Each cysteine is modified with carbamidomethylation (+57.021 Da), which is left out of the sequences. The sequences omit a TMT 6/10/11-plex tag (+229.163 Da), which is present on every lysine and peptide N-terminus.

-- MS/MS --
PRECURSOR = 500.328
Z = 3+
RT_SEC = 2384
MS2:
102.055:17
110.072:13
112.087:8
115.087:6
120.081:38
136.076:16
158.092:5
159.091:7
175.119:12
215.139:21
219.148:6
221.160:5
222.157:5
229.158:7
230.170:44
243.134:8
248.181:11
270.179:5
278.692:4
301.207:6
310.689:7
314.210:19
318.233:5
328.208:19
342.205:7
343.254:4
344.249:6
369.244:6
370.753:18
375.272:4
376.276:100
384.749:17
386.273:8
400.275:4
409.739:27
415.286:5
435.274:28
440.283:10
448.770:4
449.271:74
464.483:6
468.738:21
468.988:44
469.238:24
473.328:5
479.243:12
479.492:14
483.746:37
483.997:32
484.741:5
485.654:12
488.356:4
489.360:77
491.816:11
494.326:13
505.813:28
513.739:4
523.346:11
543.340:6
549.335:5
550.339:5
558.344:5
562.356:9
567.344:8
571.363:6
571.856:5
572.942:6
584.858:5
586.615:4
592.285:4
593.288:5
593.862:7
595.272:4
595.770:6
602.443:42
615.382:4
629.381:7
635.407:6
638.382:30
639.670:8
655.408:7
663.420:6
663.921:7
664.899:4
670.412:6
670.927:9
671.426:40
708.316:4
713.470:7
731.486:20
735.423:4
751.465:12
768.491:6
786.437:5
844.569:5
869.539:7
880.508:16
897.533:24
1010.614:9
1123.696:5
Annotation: y1+ = 376.276, y2+ = 489.360, y3+ = 602.443, y4+ = 731.486, y5+ = 844.569, b4+ = 655.408, b4++ = 328.208, b5+ = 768.491, b5++ = 384.749, b6+ = 897.533, b6++ = 449.271, b7+ = 1010.614, b7++ = 505.813, b8+ = 1123.696, b8++ = 562.356, y4-H2O+ = 713.470, b4-NH3+ = 638.382, b5-NH3+ = 751.465, b6-NH3+ = 880.508, a6+ = 869.539, precursor-H2O+++ = 494.326, immonium E = 102.055, immonium R-NH3 = 112.087, intact tag = 230.170
Peptide call: TRAPIELIK
Assignment confidence: moderate, 75%
Precursor neutral mass: 1497.962 Da

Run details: This one is from Eriocheir sinensis. Sample details: material: androgenic gland. Digestion was done with trypsin. Acquired on Q Exactive HF with HCD.